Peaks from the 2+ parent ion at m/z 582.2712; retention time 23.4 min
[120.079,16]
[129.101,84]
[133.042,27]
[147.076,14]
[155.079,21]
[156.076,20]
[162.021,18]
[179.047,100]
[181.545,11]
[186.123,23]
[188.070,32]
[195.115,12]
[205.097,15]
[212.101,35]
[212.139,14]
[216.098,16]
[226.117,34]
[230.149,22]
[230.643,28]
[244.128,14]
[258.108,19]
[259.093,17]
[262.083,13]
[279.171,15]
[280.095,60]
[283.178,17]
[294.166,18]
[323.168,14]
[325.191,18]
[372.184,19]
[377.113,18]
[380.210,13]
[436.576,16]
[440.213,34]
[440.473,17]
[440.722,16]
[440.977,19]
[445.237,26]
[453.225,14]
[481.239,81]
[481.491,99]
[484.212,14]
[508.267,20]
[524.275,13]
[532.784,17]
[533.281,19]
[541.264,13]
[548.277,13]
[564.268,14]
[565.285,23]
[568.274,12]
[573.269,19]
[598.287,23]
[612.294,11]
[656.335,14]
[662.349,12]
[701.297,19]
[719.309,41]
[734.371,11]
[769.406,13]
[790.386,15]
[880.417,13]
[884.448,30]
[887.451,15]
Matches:
#1 TKSQPNLDTC[Carbamidomethyl]: 99%
Elemental formula: C46H78N14O19S
Precursor mass error: -0.9 ppm
Intensity explained: 31%
Backbone bonds with an ion: 6 of 9
Labelled peaks: 133.042 -> imm C(cam); 179.047 -> y1; 212.139 -> b2-H2O; 230.149 -> b2; 262.083 -> y2-H2O; 280.095 -> y2; 377.113 -> y3-H2O; 440.213 -> int(PNLD); 445.237 -> b4; 524.275 -> b5-H2O; 573.269 -> parent-H2O^2; 656.335 -> b6; 701.297 -> y6-H2O; 719.309 -> y6; 769.406 -> b7; 884.448 -> b8

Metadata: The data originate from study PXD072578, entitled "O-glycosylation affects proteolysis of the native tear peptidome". Species sampled: Homo sapiens. Conditions of this sample: material: tear fluid; extract: endogenous peptides (10 kDa filtrate). No protease step here; the peptides were measured undigested. The mass spectrometer used was Orbitrap Eclipse, with HCD as the fragmentation method.